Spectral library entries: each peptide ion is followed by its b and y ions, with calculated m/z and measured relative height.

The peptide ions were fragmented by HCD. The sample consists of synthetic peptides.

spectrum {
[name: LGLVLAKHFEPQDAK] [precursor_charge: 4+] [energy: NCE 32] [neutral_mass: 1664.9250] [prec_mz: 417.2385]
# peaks
    147.113, 360 y(1)
    171.113, 585 b(2)
    218.150, 1000 y(2)
    231.121, 173 y(4)^2
    279.648, 241 y(5)^2
    284.197, 253 b(3)
    333.177, 314 y(3)
    370.222, 23 b(10)^3
    383.265, 134 b(4)
    428.563, 28 y(11)^3
    461.235, 104 y(4)
    461.586, 107 y(12)^3
    486.233, 392 y(8)^2
    490.308, 23 b(9)^2
    499.280, 51 y(13)^3
    518.288, 92 y(14)^3
    550.280, 145 y(9)^2
    554.829, 42 b(10)^2
    558.288, 972 y(5)
    585.799, 361 y(10)^2
    642.341, 708 y(11)^2
    687.331, 122 y(6)
    691.875, 521 y(12)^2
    834.399, 232 y(7)
    971.458, 248 y(8)
    1108.651, 15 b(10)
    1170.590, 14 y(10)
}

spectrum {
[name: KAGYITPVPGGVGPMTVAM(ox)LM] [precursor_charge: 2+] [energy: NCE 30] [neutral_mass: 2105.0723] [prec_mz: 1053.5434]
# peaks
    263.142, 107 y(2)
    410.178, 226 y(3)
    420.224, 74 b(4)
    481.215, 133 y(4)
    533.308, 274 b(5)
    599.335, 41 b(13)^2
    634.356, 458 b(6)
    647.861, 48 b(14)^2
    681.331, 39 y(6)
    713.382, 60 b(15)^2
    731.409, 36 b(7)
    763.905, 195 b(16)^2
    813.440, 128 b(17)^2
    830.477, 1000 b(8)
    848.958, 334 b(18)^2
    909.424, 116 y(8)
    922.476, 233 b(19)^2
    966.446, 148 y(9)
    979.018, 94 b(20)^2
    984.551, 44 b(10)
    1041.573, 67 b(11)
    1140.641, 322 b(12)
    1197.663, 189 b(13)
    1276.610, 436 y(13)
    1425.756, 56 b(15)
    1472.731, 40 y(15)
}

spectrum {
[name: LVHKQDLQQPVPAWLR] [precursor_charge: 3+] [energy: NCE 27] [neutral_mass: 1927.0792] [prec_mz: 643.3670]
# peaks
    175.119, 42 y(1)
    213.160, 52 b(2)
    288.203, 20 y(2)
    321.690, 144 y(5)^2
    350.219, 71 b(3)
    361.203, 11 b(6)^2
    417.745, 29 b(7)^2
    419.750, 68 y(7)^2
    474.282, 24 y(3)
    478.314, 8 b(4)
    481.775, 129 b(8)^2
    545.319, 17 y(4)
    545.804, 377 b(9)^2
    594.330, 137 b(10)^2
    606.372, 9 b(5)
    642.372, 1000 y(5)
    643.864, 368 b(11)^2
    721.399, 37 b(6)
    741.441, 49 y(6)
    789.941, 41 y(13)^2
    834.483, 54 b(7)
    838.493, 909 y(7)
    858.471, 103 y(14)^2
    962.542, 85 b(8)
    966.552, 104 y(8)
    1090.600, 109 b(9)
    1094.611, 10 y(9)
    1286.722, 23 b(11)
}

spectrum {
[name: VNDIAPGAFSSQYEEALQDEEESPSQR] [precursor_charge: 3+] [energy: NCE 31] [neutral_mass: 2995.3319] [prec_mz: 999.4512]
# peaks
    175.119, 174 y(1)
    214.119, 164 b(2)
    303.178, 84 y(2)
    329.146, 842 b(3)
    390.210, 38 y(3)
    442.230, 191 b(4)
    487.262, 1000 y(4)
    513.267, 251 b(5)
    574.294, 848 y(5)
    667.341, 29 b(7)
    703.337, 458 y(6)
    738.378, 109 b(8)
    832.380, 295 y(7)
    885.446, 43 b(9)
    961.422, 430 y(8)
    1076.449, 781 y(9)
    1204.508, 624 y(10)
    1242.543, 170 y(22)^2
    1317.592, 299 y(11)
    1388.629, 163 y(12)
    1517.671, 110 y(13)
    1646.714, 48 y(14)
    1809.777, 29 y(15)
}

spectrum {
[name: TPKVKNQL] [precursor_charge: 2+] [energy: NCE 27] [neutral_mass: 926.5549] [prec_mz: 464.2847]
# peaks
    132.102, 42 y(1)
    199.108, 189 b(2)
    260.160, 60 y(2)
    327.203, 108 b(3)
    334.708, 42 b(6)^2
    365.235, 506 y(6)^2
    374.203, 77 y(3)
    398.737, 182 b(7)^2
    413.761, 1000 y(7)^2
    426.271, 165 b(4)
    502.298, 166 y(4)
    554.366, 65 b(5)
    601.367, 334 y(5)
    668.409, 69 b(6)
    729.462, 439 y(6)
    796.468, 36 b(7)
    826.515, 87 y(7)
}

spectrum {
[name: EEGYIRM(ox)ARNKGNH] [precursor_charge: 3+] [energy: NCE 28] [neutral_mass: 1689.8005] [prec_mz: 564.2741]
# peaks
    156.077, 902 y(1)
    259.092, 73 b(2)
    270.120, 37 y(2)
    327.141, 50 y(3)
    398.712, 25 y(7)^2
    455.236, 15 y(4)
    472.230, 59 y(8)^2
    561.772, 51 b(9)^2
    569.279, 28 y(5)
    606.823, 26 y(10)^2
    618.793, 24 b(10)^2
    682.841, 72 b(11)^2
    688.354, 25 y(11)^2
    711.351, 47 b(12)^2
    716.865, 220 y(12)^2
    768.373, 1000 b(13)^2
    781.386, 73 y(13)^2
}

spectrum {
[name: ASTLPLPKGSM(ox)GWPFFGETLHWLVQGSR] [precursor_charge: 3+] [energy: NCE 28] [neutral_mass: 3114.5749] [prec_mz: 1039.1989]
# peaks
    159.076, 91 b(2)
    175.119, 391 y(1)
    260.124, 315 b(3)
    319.172, 159 y(3)
    373.208, 106 b(4)
    447.231, 281 y(4)
    470.261, 110 b(5)
    491.764, 198 y(8)^2
    546.299, 291 y(5)
    598.830, 133 y(10)^2
    659.383, 408 y(6)
    663.352, 102 y(11)^2
    691.862, 87 y(12)^2
    765.397, 140 y(13)^2
    845.463, 1000 y(7)
    887.457, 471 y(15)^2
    980.497, 107 y(16)^2
    982.522, 435 y(8)
    1067.537, 98 b(20)^2
    1196.653, 156 y(10)
    1218.599, 122 y(21)^2
    1267.126, 195 y(22)^2
    1342.682, 86 b(13)
    1372.194, 141 y(24)^2
    1382.718, 268 y(12)
    1529.786, 149 y(13)
    1773.907, 158 y(15)
}

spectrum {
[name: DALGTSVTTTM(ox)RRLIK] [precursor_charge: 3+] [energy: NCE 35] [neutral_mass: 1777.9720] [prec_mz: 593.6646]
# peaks
    147.113, 87 y(1)
    187.071, 321 b(2)
    260.197, 24 y(2)
    300.155, 80 b(3)
    357.177, 29 b(4)
    529.382, 9 y(4)
    568.334, 56 y(9)^2
    617.869, 61 y(10)^2
    661.385, 160 y(11)^2
    711.909, 203 y(12)^2
    740.419, 1000 y(13)^2
    796.961, 315 y(14)^2
}

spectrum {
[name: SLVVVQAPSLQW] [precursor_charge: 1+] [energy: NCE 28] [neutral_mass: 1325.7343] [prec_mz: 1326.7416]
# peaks
    201.123, 39 b(2)
    205.097, 2 y(1)
    300.192, 181 b(3)
    333.156, 120 y(2)
    399.260, 299 b(4)
    446.240, 38 y(3)
    498.329, 159 b(5)
    533.272, 9 y(4)
    626.387, 99 b(6)
    630.325, 1000 y(5)
    697.424, 362 b(7)
    701.362, 324 y(6)
    829.420, 63 y(7)
    881.509, 14 b(9)
    928.489, 22 y(8)
    994.593, 38 b(10)
    1027.557, 6 y(9)
    1122.652, 27 b(11)
}

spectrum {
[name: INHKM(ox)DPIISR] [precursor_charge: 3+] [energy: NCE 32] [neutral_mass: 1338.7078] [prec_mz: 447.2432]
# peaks
    175.119, 128 y(1)
    188.121, 4 y(3)^2
    228.134, 56 b(2)
    262.151, 118 y(2)
    293.190, 165 y(5)^2
    320.665, 12 b(5)^2
    350.703, 6 y(6)^2
    365.193, 59 b(3)
    375.235, 640 y(3)
    378.179, 214 b(6)^2
    424.221, 4 y(7)^2
    426.705, 39 b(7)^2
    483.247, 12 b(8)^2
    488.319, 188 y(4)
    493.288, 39 b(4)
    539.789, 3 b(9)^2
    556.798, 98 y(9)^2
    585.372, 1000 y(5)
    613.819, 60 y(10)^2
    640.324, 19 b(5)
    700.399, 51 y(6)
    755.350, 48 b(6)
    847.434, 39 y(7)
    852.403, 10 b(7)
    965.487, 5 b(8)
    975.529, 24 y(8)
}

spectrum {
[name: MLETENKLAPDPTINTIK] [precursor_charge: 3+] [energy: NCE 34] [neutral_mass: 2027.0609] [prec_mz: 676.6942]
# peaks
    147.113, 183 y(1)
    245.132, 368 b(2)
    260.197, 78 y(2)
    361.245, 50 y(3)
    374.174, 107 b(3)
    393.740, 263 y(7)^2
    475.222, 23 b(4)
    475.287, 225 y(4)
    499.779, 74 y(9)^2
    535.298, 20 y(10)^2
    588.372, 106 y(5)
    655.888, 17 y(12)^2
    689.419, 102 y(6)
    718.308, 43 b(6)
    786.472, 1000 y(7)
    827.954, 37 y(15)^2
    834.419, 41 b(15)^2
    846.403, 65 b(7)
    892.475, 46 y(16)^2
    901.499, 104 y(8)
    941.485, 86 b(17)^2
    959.487, 86 b(8)
    998.552, 571 y(9)
    1030.524, 96 b(9)
    1069.589, 258 y(10)
    1182.673, 143 y(11)
}

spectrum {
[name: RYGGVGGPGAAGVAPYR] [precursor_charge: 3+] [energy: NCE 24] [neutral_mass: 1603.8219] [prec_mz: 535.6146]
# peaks
    175.119, 26 y(1)
    218.121, 46 y(3)^2
    253.640, 50 y(4)^2
    295.656, 10 b(6)^2
    303.174, 35 y(5)^2
    324.167, 40 b(7)^2
    331.685, 18 y(6)^2
    338.182, 22 y(2)
    367.203, 56 y(7)^2
    372.693, 71 b(8)^2
    401.204, 533 b(9)^2
    402.722, 10 y(8)^2
    434.215, 19 b(4)
    435.235, 387 y(3)
    436.722, 806 b(10)^2
    472.241, 399 b(11)^2
    479.759, 271 y(10)^2
    500.752, 327 b(12)^2
    506.272, 778 y(4)
    508.270, 66 y(11)^2
    533.283, 84 b(5)
    536.780, 511 y(12)^2
    550.286, 184 b(13)^2
    585.804, 67 b(14)^2
    586.315, 42 y(13)^2
    590.305, 69 b(6)
    605.341, 202 y(5)
    647.326, 349 b(7)
    662.362, 1000 y(6)
    733.399, 386 y(7)
    801.400, 258 b(9)
    804.436, 47 y(8)
    861.458, 66 y(9)
    872.437, 200 b(10)
    943.474, 44 b(11)
    1000.496, 140 b(12)
    1099.564, 13 b(13)
}

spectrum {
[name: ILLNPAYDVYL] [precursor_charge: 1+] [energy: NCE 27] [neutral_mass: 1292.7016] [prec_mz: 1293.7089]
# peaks
    227.175, 162 b(2)
    295.165, 44 y(2)
    340.259, 92 b(3)
    454.302, 277 b(4)
    551.355, 82 b(5)
    622.392, 215 b(6)
    785.456, 262 b(7)
    840.414, 1000 y(7)
    900.483, 484 b(8)
    999.551, 659 b(9)
    1162.614, 192 b(10)
}